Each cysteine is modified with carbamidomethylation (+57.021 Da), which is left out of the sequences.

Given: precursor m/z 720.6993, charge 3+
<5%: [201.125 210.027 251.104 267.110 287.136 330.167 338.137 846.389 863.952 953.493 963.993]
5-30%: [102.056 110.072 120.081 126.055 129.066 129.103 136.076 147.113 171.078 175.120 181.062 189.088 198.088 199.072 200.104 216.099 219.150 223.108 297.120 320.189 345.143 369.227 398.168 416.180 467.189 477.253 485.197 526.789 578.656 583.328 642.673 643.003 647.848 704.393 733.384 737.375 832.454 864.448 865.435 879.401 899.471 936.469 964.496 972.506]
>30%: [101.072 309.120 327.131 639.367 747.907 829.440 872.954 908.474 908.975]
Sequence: ESQASYSLELVAQDGGRPPR, very high, 99%
Calculated mass: 2159.0607 Da
Mass error: +7.1 ppm
Intensity explained: 81%
Cleavages seen: 13 of 19
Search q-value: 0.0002
What each peak is:
101.072 immonium Q
102.056 a1
136.076 immonium Y
175.120 y1
189.088 a2
198.088 internal SQ-18
199.072 b2-18
200.104 internal QA
201.125 internal SL
216.099 internal SQ
223.108 internal SY-28
251.104 internal SY
287.136 internal SQA
320.189 y6^2+
327.131 b3-18
330.167 internal SLE
338.137 internal SYS
345.143 b3
369.227 y3
398.168 b4-18
416.180 b4
477.253 y9^2+
485.197 b5-18
526.789 y10^2+
583.328 y11^2+
639.367 y6
647.848 y12^2+
704.393 y13^2+
737.375 y7-17
747.907 y14^2+
829.440 y15^2+
863.952 y16-18^2+
864.448 y8-18
865.435 y8-17
872.954 y16^2+
899.471 y17-18^2+
908.474 y17^2+
908.975 y17^2+ iso1
936.469 y9-17
953.493 y9
963.993 y18-17^2+
964.496 y18-17^2+ iso1
972.506 y18^2+

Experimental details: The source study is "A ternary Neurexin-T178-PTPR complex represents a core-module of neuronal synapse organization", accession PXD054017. Organisms in this study: Mus musculus and Rattus norvegicus. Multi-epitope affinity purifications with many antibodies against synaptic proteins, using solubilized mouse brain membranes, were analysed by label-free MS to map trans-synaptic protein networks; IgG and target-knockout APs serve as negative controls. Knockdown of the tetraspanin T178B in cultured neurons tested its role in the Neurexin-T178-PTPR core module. Peptides were produced with trypsin as the protease. Precursors were fragmented using HCD.